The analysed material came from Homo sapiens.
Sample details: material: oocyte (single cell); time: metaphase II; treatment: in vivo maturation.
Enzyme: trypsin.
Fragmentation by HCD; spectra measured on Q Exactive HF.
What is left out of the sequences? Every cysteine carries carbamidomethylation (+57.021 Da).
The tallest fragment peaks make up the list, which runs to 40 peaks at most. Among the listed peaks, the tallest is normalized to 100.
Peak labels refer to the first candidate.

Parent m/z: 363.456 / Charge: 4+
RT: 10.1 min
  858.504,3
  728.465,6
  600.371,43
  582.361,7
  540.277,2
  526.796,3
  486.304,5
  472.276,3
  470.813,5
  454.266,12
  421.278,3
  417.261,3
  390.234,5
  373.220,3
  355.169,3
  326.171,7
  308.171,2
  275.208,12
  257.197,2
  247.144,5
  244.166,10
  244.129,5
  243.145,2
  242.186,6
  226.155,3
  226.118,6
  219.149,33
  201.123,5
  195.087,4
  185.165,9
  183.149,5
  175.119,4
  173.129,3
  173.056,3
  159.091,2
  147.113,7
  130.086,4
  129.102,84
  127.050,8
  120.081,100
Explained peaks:
- y1, 147.113
- y2, 244.166
- y4, 486.304
- y8, 858.504
- y10(2+), 526.796
- b11(2+), 540.277
- y1-H2O, 129.102
- y1-NH3, 130.086
- y2-H2O, 226.155
- y5-NH3, 582.361
Top candidate: IGDLGHATSINKPK (prob. 0.90)
Modified residues: none
Elemental formula: C63H107N19O20
Theoretical neutral mass: 1449.7940 Da
Share of listed intensity explained: 29%
Cleavages seen: 6 of 13
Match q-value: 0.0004
Organism: Homo sapiens
Neutral mass: 1449.795 Da
Residues the ladder does not order: I1-L4, G5-H6, A7-I10